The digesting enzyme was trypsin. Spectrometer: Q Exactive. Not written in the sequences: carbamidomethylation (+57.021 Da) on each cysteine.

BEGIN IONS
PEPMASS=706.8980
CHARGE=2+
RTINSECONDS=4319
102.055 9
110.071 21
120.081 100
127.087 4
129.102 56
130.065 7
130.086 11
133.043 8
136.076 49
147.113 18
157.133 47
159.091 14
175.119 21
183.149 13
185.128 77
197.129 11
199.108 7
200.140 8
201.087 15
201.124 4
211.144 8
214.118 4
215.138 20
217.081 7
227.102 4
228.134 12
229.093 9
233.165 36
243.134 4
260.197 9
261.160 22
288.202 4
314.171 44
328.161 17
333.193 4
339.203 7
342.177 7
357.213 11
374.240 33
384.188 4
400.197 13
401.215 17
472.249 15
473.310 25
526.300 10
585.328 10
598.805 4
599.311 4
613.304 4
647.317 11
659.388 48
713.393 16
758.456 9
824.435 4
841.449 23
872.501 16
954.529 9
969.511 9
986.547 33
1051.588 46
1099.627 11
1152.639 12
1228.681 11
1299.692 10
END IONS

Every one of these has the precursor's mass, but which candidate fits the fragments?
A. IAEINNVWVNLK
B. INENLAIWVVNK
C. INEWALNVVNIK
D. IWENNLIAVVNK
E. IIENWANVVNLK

A, namely IAEINNVWVNLK.

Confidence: 99%
Ions assigned:
y1: 147.113
y2: 260.197
y3: 374.240
y4: 473.310
y5: 659.388
y6: 758.456
y7: 872.501
y8: 986.547
y9: 1099.627
y10: 1228.681
b2: 185.128
b3: 314.171
y1-H2O: 129.102
y1-NH3: 130.086
y3-NH3: 357.213
y8-NH3: 969.511
a2: 157.133
int(NNV): 328.161
int(INN): 342.177
int(NVW): 400.197
immonium E: 102.055
immonium W: 159.091